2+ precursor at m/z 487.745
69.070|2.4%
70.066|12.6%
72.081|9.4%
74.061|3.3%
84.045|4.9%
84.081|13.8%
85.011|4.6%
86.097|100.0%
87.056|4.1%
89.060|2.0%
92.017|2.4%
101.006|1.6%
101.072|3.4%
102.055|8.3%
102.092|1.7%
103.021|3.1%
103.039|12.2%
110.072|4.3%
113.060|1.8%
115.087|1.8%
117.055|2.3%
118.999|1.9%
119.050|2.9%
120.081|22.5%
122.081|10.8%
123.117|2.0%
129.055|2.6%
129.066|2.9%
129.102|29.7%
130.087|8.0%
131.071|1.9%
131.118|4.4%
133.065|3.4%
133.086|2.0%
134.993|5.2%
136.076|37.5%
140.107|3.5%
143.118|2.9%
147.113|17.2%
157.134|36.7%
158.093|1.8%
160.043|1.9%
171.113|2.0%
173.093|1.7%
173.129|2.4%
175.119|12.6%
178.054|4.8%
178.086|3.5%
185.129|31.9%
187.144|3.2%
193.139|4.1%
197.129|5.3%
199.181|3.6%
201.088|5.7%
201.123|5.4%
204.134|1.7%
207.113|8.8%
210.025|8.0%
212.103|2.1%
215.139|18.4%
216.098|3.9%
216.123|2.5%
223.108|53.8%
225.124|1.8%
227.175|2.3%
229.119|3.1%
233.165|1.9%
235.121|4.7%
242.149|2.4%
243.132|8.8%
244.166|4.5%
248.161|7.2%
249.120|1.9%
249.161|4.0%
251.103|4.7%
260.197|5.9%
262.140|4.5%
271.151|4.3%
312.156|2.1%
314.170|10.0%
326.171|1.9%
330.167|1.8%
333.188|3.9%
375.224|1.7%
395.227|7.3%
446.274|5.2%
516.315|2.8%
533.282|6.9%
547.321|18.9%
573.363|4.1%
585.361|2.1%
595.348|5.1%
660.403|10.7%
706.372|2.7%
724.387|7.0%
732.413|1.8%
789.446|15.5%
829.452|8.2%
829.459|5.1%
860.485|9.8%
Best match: SYESIFTK (98%)
Explained intensity: 43%
Precursor neutral mass: 973.475 Da
Ion assignments: 86.097 -> immonium L/I | 223.108 -> a2 | 136.076 -> immonium Y | 129.102 -> y1-H2O | 120.081 -> immonium F | 147.113 -> y1 | 84.081 -> immonium K-NH3 | 102.055 -> immonium E | 130.087 -> y1-NH3 | 395.227 -> y3 | 248.161 -> y2 | 724.387 -> y6 | 595.348 -> y5 | 84.045 -> immonium E-H2O | 251.103 -> b2 | 74.061 -> immonium T | 706.372 -> y6-H2O | 312.156 -> int. ESI-H2O | 330.167 -> int. ESI

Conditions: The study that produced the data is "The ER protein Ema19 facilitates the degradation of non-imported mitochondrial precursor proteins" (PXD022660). Organisms in this study: Chlamydomonas reinhardtii and Saccharomyces cerevisiae. The sample: material: cell lysate; medium: full medium with 2% glucose; extract: GFP-Trap co-immunoprecipitation, on-bead tryptic digest. The protease used was trypsin. The instrument used was Q Exactive HF. Multiply charged fragments may be listed at their singly charged m/z, since the data were charge-deconvoluted.